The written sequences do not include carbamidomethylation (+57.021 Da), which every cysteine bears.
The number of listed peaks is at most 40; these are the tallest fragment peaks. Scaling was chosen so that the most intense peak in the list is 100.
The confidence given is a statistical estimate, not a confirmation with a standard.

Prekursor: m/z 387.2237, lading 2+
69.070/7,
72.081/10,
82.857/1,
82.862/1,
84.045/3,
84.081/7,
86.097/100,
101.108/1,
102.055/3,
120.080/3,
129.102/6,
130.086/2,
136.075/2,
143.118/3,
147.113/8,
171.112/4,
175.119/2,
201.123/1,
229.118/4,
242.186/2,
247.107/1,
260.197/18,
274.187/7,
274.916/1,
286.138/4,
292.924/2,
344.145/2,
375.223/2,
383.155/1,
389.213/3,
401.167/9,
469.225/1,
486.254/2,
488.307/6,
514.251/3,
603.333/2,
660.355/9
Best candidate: IGDLDLK
Confidence in the match: 0.99
Close rivals: nothing close
Modified residues: none
Calculated mass: 772.4331 Da
Error: -0.3 ppm
Intensity explained: 80%
Cleavages seen: 6 of 6
Taxon: Bacillus atrophaeus
Neutral mass: 772.433 Da
Assignments: immonium L/I at 86.097 | y(2) at 260.197 | GDLD internal at 401.167 | y(6) at 660.355 | y(1) at 147.113 | immonium K-NH3 at 84.081 | y(1)-H2O at 129.102 | y(4) at 488.307 | b(2) at 171.112 | b(3) at 286.138 | DL internal at 229.118 | a(2) at 143.118 | b(5) at 514.251 | y(2)-H2O at 242.186 | y(3) at 375.223 | DLD internal at 344.145 | y(5) at 603.333 | y(1)-NH3 at 130.086 | a(5) at 486.254 | DL-CO internal at 201.123 | immonium K at 101.108

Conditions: The sample was obtained from Bacillus atrophaeus ATCC 9372. Experimental condition: strain: ATCC 9372; material: spores; extract: SDS-PAGE single band, trypsin digest. The protein sample was treated with trypsin for digestion. Measurements were performed with Q Exactive HF as the instrument.